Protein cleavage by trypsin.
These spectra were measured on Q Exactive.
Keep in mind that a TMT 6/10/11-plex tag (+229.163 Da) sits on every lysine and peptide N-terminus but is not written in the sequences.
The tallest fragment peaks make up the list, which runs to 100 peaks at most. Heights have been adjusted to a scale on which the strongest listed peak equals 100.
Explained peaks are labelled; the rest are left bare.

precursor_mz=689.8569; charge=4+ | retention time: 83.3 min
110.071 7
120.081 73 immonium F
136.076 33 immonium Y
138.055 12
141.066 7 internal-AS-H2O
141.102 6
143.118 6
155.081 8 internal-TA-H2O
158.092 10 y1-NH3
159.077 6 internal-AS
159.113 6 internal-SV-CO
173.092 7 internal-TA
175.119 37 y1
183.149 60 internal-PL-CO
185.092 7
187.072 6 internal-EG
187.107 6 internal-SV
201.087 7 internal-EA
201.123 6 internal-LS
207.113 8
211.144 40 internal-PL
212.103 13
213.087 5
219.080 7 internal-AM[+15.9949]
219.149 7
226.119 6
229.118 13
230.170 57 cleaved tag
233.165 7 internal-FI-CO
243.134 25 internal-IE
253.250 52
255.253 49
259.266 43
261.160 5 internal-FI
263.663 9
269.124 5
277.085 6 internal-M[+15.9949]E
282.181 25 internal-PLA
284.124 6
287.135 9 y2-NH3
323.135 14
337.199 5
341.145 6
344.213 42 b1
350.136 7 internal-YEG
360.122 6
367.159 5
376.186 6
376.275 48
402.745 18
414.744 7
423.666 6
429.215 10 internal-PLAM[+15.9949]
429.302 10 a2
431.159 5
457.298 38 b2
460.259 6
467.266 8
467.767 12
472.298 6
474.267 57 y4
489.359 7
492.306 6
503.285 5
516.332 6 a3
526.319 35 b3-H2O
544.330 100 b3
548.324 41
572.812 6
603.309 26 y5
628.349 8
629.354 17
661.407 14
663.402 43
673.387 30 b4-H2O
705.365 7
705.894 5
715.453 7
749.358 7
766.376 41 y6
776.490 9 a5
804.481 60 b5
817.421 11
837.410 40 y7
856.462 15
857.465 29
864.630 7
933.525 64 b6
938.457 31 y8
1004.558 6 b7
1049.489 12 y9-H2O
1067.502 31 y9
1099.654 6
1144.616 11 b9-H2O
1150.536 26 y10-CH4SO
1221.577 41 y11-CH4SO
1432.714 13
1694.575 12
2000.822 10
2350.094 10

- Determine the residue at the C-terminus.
  Arginine, written R.

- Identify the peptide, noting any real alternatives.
  NLSFIEAASVPLAM[+15.9949]ETAYEGLER
Estimated confidence: high

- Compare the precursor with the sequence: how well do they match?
  Referenced to the computed m/z of 689.8558, the error is +1.6 ppm.

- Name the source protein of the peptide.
  Enoyl reductase (ER) domain-containing protein (KIW84_012628, A0A9D5BI80, Pisum sativum), residues 141 to 163.

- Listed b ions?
  b1, b2, b3, b5, b6 and b7.

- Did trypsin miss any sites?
  It has none.